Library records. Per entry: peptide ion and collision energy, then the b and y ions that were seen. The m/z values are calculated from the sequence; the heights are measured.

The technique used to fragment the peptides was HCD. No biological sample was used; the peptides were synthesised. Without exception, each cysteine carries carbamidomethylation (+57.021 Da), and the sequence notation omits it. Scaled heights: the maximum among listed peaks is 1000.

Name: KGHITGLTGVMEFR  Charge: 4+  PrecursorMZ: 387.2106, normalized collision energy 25
964.557   40 (b10),
865.489   410 (b9),
808.468   20 (b8),
707.420   60 (b7),
594.336   80 (b6),
582.270   1000 (y4),
537.314   10 (b5),
482.782   100 (b10^2+),
451.230   770 (y3),
436.267   40 (b4),
433.248   610 (b9^2+),
404.737   100 (b8^2+),
354.214   80 (b7^2+),
322.187   500 (y2),
297.672   10 (b6^2+),
291.639   190 (y4^2+),
175.119   110 (y1)

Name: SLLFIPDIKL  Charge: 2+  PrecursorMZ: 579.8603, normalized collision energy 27
958.597   370 (y8),
845.513   520 (y7),
786.440   10 (b7),
698.445   380 (y6),
585.361   1000 (y5),
574.360   50 (b5),
488.308   20 (y4),
479.802   50 (y8^2+),
461.276   220 (b4),
373.281   170 (y3),
349.726   30 (y6^2+),
314.207   460 (b3),
293.184   10 (y5^2+),
260.197   180 (y2),
201.123   770 (b2),
132.102   10 (y1)

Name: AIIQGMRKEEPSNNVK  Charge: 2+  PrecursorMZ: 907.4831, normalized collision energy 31
1516.754   80 (y13),
1454.742   130 (b13),
1388.695   130 (y12),
1340.699   90 (b12),
1156.614   1000 (b10),
1044.532   90 (y9),
1027.572   320 (b9),
871.965   70 (y15^2+),
834.430   750 (b15^2+),
815.422   280 (y14^2+),
787.394   270 (y7),
784.896   860 (b14^2+),
770.434   100 (b7),
758.880   130 (y13^2+),
727.875   130 (b13^2+),
694.851   60 (y12^2+),
658.352   640 (y6),
474.267   80 (y4),
426.271   60 (b4),
360.224   140 (y3),
298.213   140 (b3),
246.181   140 (y2),
185.128   270 (b2),
147.113   40 (y1)

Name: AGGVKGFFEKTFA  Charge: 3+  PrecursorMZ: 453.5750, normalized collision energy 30
1074.562   110 (y9),
946.467   330 (y8),
889.445   180 (y7),
764.409   190 (b8),
742.377   230 (y6),
644.340   1000 (y12^2+),
635.335   270 (b12^2+),
617.341   730 (b7),
615.830   320 (y11^2+),
595.309   380 (y5),
537.785   560 (y9^2+),
470.272   200 (b6),
466.266   660 (y4),
371.692   170 (y6^2+),
338.171   110 (y3),
285.156   90 (b4),
237.123   810 (y2),
186.087   140 (b3),
129.066   830 (b2)

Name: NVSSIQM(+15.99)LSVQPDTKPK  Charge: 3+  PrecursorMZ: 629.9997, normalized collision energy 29
1387.725   20 (y12),
1259.666   60 (y11),
1112.631   100 (y10),
1075.545   10 (b10),
999.547   220 (y9),
912.515   100 (y8),
889.445   20 (b8),
887.474   20 (y16^2+),
871.443   10 (b16^2+),
837.940   1000 (y15^2+),
813.446   120 (y7),
794.424   130 (y14^2+),
776.361   30 (b7),
750.908   100 (y13^2+),
694.366   140 (y12^2+),
685.388   540 (y6),
629.325   20 (b6),
588.335   20 (y5),
500.277   10 (y9^2+),
473.308   130 (y4),
372.261   40 (y3),
343.198   60 (y6^2+),
301.151   50 (b3),
244.166   200 (y2),
214.119   370 (b2),
147.113   30 (y1)

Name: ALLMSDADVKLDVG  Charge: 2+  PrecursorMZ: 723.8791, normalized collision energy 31
1272.650   150 (b12),
1262.630   90 (y12),
1157.623   30 (b11),
1149.546   280 (y11),
1044.539   10 (b10),
1018.505   440 (y10),
931.473   130 (y9),
916.444   40 (b9),
816.446   130 (y8),
745.409   100 (y7),
702.349   20 (b7),
636.829   20 (b12^2+),
631.818   20 (y12^2+),
630.382   160 (y6),
575.276   20 (y11^2+),
531.314   360 (y5),
516.285   30 (b5),
429.253   60 (b4),
298.213   1000 (b3),
185.128   970 (b2),
175.108   130 (y2)

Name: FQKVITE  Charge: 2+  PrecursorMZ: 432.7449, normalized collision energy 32
717.429   170 (b6),
616.382   220 (b5),
589.356   510 (y5),
503.298   630 (b4),
461.261   30 (y4),
404.229   180 (b3),
362.192   80 (y3),
359.211   30 (y6^2+),
276.134   510 (b2),
249.108   960 (y2),
148.060   1000 (y1)

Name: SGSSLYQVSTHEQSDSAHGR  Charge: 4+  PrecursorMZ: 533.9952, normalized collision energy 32
1311.567   30 (y12),
1123.488   40 (y10),
986.429   170 (y9),
907.924   30 (y16^2+),
857.386   160 (y8),
851.382   360 (y15^2+),
822.399   20 (b8),
769.851   350 (y14^2+),
746.339   20 (b14^2+),
729.327   160 (y7),
723.331   40 (b7),
705.821   1000 (y13^2+),
656.287   620 (y12^2+),
642.295   80 (y6),
612.771   150 (y11^2+),
567.924   170 (y15^3+),
562.247   390 (y10^2+),
527.268   220 (y5),
513.570   40 (y14^3+),
470.883   90 (y13^3+),
440.236   80 (y4),
437.861   100 (y12^3+),
432.209   80 (b5),
429.197   300 (y8^2+),
408.850   30 (y11^3+),
375.167   30 (y10^3+),
369.199   150 (y3),
319.125   30 (b4),
264.138   150 (y5^2+),
232.140   130 (y2),
232.093   150 (b3),
220.622   20 (y4^2+),
185.103   70 (y3^2+),
175.119   140 (y1),
145.061   350 (b2)

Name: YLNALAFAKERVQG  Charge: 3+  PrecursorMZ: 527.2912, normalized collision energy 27
1005.548   40 (y9),
934.510   40 (y8),
787.442   40 (y7),
716.405   30 (y6),
708.902   250 (y13^2+),
652.359   1000 (y12^2+),
595.338   140 (y11^2+),
588.310   30 (y5),
559.819   100 (y10^2+),
503.277   60 (y9^2+),
467.759   20 (y8^2+),
459.267   10 (y4),
391.198   20 (b3),
277.155   120 (b2)